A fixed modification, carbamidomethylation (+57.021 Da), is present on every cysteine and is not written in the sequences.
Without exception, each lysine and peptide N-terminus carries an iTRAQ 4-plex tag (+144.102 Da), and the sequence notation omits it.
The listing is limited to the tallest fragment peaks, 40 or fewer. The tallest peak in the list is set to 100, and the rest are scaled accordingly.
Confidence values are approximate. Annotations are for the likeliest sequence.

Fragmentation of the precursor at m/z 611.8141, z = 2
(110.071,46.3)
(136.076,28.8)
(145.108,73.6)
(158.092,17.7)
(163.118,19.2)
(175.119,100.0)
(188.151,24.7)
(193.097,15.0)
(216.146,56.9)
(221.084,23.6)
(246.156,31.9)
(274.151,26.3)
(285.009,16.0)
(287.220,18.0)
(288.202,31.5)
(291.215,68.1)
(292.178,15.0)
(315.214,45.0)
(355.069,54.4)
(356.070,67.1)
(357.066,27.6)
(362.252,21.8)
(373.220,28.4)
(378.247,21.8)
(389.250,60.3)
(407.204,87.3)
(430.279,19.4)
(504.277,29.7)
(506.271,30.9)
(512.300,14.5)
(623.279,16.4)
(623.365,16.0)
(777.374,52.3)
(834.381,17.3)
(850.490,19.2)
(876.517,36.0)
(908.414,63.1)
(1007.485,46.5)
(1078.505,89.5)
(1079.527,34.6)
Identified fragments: {"y1+ +R": 175.119, "y3+ +LT": 389.250, "y4+ +D": 504.277, "y7+ +GTN(deam)": 777.374, "y8+ +M": 908.414, "y9+ +V": 1007.485, "b1+ +A": 216.146, "b2+ +V": 315.214, "b7+": 834.381, "y1-NH3+": 158.092, "a1+": 188.151, "a2+": 287.220, "intact tag": 145.108}
Candidates:
* AVMGTN(deam)DLTR [95%]
Formula: C47[13C]3H87N14[15N]O18S | Precursor error: -0.7 ppm | Share of listed intensity explained: 40% | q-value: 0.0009 | Protein match: Transmembrane protease serine 12 (Tmprss12, Q3V0Q7) | Position in protein: 123-132 | Taxon: Mus musculus | Observed mass: 1221.614 Da

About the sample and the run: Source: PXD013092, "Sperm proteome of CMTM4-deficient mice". Material from Mus musculus was analysed. Sample details: material: sperm; itraq mix: Cmtm4 knockout and wild type. Digest: trypsin. The data come from Q Exactive.